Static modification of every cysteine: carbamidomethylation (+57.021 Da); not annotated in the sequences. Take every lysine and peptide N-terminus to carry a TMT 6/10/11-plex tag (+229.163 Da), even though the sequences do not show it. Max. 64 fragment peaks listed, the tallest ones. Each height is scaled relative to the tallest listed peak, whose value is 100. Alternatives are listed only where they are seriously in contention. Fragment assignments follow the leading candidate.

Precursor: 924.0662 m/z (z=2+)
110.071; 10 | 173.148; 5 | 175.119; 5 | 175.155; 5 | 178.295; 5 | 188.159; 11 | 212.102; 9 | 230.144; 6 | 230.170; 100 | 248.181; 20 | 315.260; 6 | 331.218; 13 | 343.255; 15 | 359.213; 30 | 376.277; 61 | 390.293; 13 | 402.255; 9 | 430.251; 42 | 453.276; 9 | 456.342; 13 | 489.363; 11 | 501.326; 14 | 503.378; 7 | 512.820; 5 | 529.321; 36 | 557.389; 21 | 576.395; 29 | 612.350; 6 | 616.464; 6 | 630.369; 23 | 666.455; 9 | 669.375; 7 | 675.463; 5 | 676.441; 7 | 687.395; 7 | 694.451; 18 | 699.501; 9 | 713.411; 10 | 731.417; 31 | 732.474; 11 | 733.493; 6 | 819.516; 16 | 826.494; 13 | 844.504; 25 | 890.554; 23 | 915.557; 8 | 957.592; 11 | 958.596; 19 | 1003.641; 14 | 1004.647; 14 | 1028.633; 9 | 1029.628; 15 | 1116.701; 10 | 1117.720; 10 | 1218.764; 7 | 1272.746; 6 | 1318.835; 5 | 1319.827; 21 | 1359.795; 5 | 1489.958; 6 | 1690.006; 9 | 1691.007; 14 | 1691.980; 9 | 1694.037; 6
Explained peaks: cleaved tag = 230.17; a(1) = 331.22; b(1) = 359.21; y(1) = 376.28; a(2) = 402.26; b(2) = 430.25; y(2) = 489.36; a(3) = 501.33; b(3) = 529.32; y(3) = 576.40; b(4) = 630.37; y(4) = 675.46; b(5)-18 = 713.41; b(5) = 731.42; y(6) = 819.52; b(6)-18 = 826.49; b(6) = 844.50; y(7) = 890.55; p-17(2+) = 915.56; b(7) = 957.59; y(8) = 1003.64; y(8)+i = 1004.65; b(8) = 1028.63; y(11) = 1318.84
Peptide call: EAVTTLIASGVSIK (prob. 99%)
Chemical formula: C77[13C]8H149N17[15N]2O25; Monoisotopic mass: 1846.1181 Da; Cleavages seen: 12 of 13; Order not fixed by the main ion series: S9-G10

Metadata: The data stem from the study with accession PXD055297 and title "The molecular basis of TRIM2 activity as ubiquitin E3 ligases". Species listed for the study: Homo sapiens and Mus musculus. Sample details: method: TMT isobaric labelling, high pH reversed-phase fractionation, nanoLC-MS/MS DDA; fraction: fraction 7. Cleavage enzyme: trypsin. The experiment used HCD for fragmentation.